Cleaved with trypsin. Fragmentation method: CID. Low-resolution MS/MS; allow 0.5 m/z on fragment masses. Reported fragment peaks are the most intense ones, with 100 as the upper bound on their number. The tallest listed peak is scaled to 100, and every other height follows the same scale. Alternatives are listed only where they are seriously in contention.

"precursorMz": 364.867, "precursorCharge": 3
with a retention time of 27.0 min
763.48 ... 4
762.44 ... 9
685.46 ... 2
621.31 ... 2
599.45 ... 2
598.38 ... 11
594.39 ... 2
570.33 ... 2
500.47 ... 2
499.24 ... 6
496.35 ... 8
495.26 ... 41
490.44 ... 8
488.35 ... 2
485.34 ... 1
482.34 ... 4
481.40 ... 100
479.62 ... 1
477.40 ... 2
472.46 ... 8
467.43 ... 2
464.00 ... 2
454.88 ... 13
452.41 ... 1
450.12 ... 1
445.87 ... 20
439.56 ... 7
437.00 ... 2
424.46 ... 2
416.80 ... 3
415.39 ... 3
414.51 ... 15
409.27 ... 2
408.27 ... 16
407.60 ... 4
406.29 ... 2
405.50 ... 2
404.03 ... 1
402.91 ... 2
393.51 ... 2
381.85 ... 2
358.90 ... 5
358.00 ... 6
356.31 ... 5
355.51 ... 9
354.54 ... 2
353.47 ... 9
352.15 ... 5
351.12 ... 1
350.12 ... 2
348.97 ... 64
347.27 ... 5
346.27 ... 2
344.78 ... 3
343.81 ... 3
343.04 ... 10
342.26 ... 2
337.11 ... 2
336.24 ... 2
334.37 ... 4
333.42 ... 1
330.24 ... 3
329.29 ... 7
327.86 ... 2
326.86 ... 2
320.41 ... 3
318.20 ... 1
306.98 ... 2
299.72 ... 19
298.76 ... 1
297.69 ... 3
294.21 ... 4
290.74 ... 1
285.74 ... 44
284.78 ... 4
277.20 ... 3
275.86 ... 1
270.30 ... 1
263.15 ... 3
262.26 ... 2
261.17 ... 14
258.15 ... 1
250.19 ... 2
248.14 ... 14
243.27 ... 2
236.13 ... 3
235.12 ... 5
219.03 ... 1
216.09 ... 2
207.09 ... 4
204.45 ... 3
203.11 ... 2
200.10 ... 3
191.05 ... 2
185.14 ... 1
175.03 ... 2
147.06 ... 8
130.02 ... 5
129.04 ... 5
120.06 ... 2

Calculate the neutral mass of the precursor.
Neutral mass = 3 × (m/z − 1.00728) = 1091.579 Da.

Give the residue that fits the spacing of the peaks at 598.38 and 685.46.
Spacing 87.08 -> serine (S), residue mass 87.03.

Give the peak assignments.
| m/z | ion |
|---|---|
| 147.06 | y1 |
| 261.17 | y3 |
| 408.27 | y4 |
| 495.26 | y5 |
| 248.14 | y5^2 |
| 762.44 | y8 |
| 445.87 | y9^2 |
| 481.40 | y10^2 |
| 203.11 | b2 |
| 499.24 | b5 |
| 598.38 | b6 |
| 299.72 | b6^2 |
| 685.46 | b7 |
| 343.04 | b7^2 |
| 416.80 | b8^2 |
| 120.06 | imm. F |
| 409.27 | y4 13C |
| 496.35 | y5 13C |
| 599.45 | b6 13C |
| 763.48 | y8 13C |

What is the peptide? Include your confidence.
1. MAKPAVSFGGK, 0.99

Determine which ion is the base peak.
The peak at m/z 481.40 comes from y10^2, that is, the last 10 residues (AKPAVSFGGK), charge 2+.

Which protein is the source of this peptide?
Glucose-1-phosphate adenylyltransferase (glgC, A0A1M5XXM6, Butyrivibrio fibrisolvens), residues 26 to 36.

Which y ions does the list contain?
y1, y3, y4, y5, y8, y9 and y10.

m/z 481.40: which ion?
m/z 481.40 is identified as y10^2, representing the last 10 residues (AKPAVSFGGK), charge 2+.